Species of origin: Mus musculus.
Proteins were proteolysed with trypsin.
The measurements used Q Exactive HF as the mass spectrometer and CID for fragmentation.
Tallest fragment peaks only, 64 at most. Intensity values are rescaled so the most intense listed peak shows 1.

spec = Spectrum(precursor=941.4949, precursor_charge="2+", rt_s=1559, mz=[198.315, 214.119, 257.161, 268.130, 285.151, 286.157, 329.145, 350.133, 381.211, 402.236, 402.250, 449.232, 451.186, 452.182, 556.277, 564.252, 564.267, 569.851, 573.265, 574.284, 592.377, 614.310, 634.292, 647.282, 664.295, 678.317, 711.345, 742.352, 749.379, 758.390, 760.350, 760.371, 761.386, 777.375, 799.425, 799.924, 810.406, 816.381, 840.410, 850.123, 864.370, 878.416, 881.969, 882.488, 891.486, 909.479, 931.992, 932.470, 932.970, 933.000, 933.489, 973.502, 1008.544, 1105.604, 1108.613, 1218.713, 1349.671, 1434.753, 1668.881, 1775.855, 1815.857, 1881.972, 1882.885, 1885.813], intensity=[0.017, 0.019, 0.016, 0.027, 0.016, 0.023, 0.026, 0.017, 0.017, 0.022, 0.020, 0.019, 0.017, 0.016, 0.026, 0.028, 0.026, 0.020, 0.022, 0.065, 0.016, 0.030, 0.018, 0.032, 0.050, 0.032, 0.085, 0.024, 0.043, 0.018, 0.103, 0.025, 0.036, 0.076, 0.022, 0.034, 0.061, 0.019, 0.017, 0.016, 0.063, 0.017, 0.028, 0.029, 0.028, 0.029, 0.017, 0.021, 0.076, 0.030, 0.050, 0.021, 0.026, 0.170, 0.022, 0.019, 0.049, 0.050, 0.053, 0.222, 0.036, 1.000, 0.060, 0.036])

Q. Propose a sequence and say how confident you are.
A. {"NVAYDTLPVVVHGN[Deamidated]GPTK": 0.90}

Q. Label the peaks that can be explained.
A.
| m/z | ion |
|---|---|
| 214.12 | b2 |
| 257.16 | a3 |
| 268.13 | b3-NH3 |
| 285.15 | b3 |
| 350.13 | int. AYD |
| 402.24 | y4 |
| 451.19 | int. AYDT |
| 556.28 | y6-H2O |
| 574.28 | y6 |
| 664.30 | b6 |
| 711.35 | y7 |
| 749.38 | a7 |
| 760.35 | b7-NH3 |
| 760.37 | b15-H2O^2 |
| 777.38 | b7 |
| 799.43 | y15^2 |
| 799.92 | y15^2 iso1 |
| 810.41 | y8 |
| 909.48 | y9 |
| 932.47 | p-H2O^2 |
| 932.97 | p-NH3^2 |
| 973.50 | b9 |
| 1008.54 | y10 |
| 1105.60 | y11 |
| 1434.75 | y14 |
| 1668.88 | y16 |
| 1881.97 | p |